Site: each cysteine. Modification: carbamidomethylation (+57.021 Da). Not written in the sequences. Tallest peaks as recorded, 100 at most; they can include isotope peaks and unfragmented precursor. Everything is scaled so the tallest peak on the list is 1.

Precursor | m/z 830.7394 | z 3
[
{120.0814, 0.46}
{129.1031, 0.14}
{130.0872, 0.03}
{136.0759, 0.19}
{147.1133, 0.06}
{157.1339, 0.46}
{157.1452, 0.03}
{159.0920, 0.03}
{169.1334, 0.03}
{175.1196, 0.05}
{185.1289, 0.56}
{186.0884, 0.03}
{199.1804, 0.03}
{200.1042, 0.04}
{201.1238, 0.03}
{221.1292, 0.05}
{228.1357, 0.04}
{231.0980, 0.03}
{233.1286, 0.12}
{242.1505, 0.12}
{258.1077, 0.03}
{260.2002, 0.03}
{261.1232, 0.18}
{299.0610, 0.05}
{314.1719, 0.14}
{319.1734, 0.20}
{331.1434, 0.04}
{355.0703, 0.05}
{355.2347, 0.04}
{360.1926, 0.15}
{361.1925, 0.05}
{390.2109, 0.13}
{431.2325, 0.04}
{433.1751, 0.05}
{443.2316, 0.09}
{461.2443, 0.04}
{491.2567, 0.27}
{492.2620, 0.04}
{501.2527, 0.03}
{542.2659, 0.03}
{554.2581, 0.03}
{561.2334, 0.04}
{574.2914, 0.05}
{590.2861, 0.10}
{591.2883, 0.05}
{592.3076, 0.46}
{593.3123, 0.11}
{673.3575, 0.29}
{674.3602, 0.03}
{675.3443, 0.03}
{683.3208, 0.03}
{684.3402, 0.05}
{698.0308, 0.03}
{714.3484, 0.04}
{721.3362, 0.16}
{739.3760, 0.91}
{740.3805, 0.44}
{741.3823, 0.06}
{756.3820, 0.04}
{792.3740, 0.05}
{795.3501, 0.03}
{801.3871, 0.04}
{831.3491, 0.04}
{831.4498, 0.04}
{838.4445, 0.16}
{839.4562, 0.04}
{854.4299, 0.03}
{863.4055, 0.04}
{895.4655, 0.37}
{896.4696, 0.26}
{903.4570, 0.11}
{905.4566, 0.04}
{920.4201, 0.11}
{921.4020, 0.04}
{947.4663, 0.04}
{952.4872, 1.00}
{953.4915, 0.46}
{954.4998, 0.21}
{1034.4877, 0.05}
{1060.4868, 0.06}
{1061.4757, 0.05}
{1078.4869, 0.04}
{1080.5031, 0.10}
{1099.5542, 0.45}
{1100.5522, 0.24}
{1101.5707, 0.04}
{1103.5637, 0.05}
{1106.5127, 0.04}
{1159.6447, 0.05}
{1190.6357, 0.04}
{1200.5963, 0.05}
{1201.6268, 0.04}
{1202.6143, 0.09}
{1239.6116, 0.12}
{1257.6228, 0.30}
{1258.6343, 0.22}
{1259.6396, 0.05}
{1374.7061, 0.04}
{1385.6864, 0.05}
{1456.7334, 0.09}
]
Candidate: ALEPYVTEMAQGTFGGVFTTAGSR
Posterior probability: 0.99
Formula: C110H168N28O36S | Calculated monoisotopic mass: 2489.1897 Da | Error: +2.7 ppm | Share of listed intensity explained: 81% | Cleavages seen: 19 of 23 | Protein: Transcription factor Dp family member 3 (TFDP3, Q5H9I0) | Organism: Homo sapiens | Neutral mass: 2489.196 Da | Residues the ladder does not order: A1-L2, P4-Y5, T7-E8, G22-S23
Annotation:
| m/z | ion |
|---|---|
| 952.4872 | y10 |
| 739.3760 | y7 |
| 185.1289 | b2 |
| 157.1339 | a2 |
| 953.4915 | y10 iso1 |
| 120.0814 | imm. F |
| 592.3076 | y6 |
| 1099.5542 | y11 |
| 740.3805 | y7 iso1 |
| 895.4655 | y9 |
| 1257.6228 | y13 |
| 673.3575 | b6 |
| 491.2567 | y5 |
| 896.4696 | y9 iso1 |
| 1100.5522 | y11 iso1 |
| 1258.6343 | y13 iso1 |
| 954.4998 | y10 iso2 |
| 319.1734 | y3 |
| 136.0759 | imm. Y |
| 261.1232 | int. PY |
| 838.4445 | y8 |
| 360.1926 | int. PYV |
| 314.1719 | b3 |
| 390.2109 | y4 |
| 1239.6116 | y13-H2O |
| 233.1286 | int. PY-CO |
| 903.4570 | b8 |
| 593.3123 | y6 iso1 |
| 1080.5031 | y21-NH3 2+ |
| 590.2861 | int. PYVTE |
| 1456.7334 | y15 |
| 741.3823 | y7 iso2 |
| 175.1196 | y1 |
| 591.2883 | int. PYVTE iso1 |
| 361.1925 | int. PYV iso1 |
| 684.3402 | y14-H2O 2+ |
| 1385.6864 | y14 |
| 433.1751 | int. TEMA |
| 574.2914 | b5 |
| 1200.5963 | y12 |
| 1034.4877 | b9 |
| 1259.6396 | y13 iso2 |
| 492.2620 | y5 iso1 |
| 461.2443 | int. PYVT |
| 331.1434 | int. MAQ |
| 200.1042 | int. AQ |
| 201.1238 | int. VT |
| 231.0980 | int. TE |
| 674.3602 | b6 iso1 |
| 186.0884 | int. QG |

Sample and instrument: This sample is of Homo sapiens origin. Enzyme used for proteolysis: trypsin. Fragmentation used: HCD.